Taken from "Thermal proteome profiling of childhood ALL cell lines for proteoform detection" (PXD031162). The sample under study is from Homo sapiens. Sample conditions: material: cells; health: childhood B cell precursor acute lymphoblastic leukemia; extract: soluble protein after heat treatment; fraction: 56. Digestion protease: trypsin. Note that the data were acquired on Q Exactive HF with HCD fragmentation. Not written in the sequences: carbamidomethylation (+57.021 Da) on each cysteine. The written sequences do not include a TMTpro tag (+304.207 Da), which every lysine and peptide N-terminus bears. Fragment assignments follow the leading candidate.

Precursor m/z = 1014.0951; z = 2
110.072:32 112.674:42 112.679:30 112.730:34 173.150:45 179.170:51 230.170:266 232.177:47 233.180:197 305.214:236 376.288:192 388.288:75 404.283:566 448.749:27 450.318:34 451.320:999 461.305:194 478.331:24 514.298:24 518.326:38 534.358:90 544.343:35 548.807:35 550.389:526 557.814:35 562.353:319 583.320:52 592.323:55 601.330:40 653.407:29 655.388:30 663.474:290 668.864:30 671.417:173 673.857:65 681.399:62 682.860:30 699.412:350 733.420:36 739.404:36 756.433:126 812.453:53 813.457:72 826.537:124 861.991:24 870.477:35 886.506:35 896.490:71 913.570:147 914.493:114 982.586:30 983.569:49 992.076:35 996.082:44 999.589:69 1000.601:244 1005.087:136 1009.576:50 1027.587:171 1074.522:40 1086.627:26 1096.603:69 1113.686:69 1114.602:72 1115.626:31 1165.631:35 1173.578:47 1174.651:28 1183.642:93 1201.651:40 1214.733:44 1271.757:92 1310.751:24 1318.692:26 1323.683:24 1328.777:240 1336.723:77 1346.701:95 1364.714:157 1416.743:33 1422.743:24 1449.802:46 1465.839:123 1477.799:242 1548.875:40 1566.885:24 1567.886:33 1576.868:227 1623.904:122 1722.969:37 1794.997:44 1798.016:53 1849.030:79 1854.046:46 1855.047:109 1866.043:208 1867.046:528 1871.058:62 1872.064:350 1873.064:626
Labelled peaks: 451.320 y1, 550.389 y2, 663.474 y3, 826.537 y4, 913.570 y5, 1000.601 y6, 1113.686 y7, 1214.733 y8, 1271.757 y9, 1328.777 y10, 1465.839 y11, 733.420 y11^2, 1566.885 y12, 1623.904 y13, 812.453 y13^2, 404.283 b1, 461.305 b2, 562.353 b3, 699.412 b4, 756.433 b5, 813.457 b6, 1027.587 b8, 514.298 b8^2, 557.814 b9^2, 1201.651 b10, 601.330 b10^2, 1364.714 b11, 682.860 b11^2, 1477.799 b12, 739.404 b12^2, 1576.868 b13, 982.586 y6-H2O, 983.569 y6-NH3, 1548.875 y12-H2O, 544.343 b3-H2O, 681.399 b4-H2O, 896.490 b7-H2O, 448.749 b7-H2O^2, 1009.576 b8-H2O, 1096.603 b9-H2O, 548.807 b9-H2O^2, 1183.642 b10-H2O, 592.323 b10-H2O^2, 1346.701 b11-H2O, 673.857 b11-H2O^2, 376.288 a1, 534.358 a3, 671.417 a4, 999.589 a8, 1336.723 a11, 1449.802 a12, 1005.087 parent-H2O^2, 110.072 Imm-H, 305.214 tag ion, 1567.886 y12 13C
Proposed sequence: VGTHGGTLSSYIVK, probability 0.99
Formula: C79[13C]14H153N19[15N]4O26 | Bonds covered: 13 of 13 | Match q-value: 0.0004 | Protein's organism: Homo sapiens | Precursor neutral mass: 2026.176 Da | Order taken from the database: none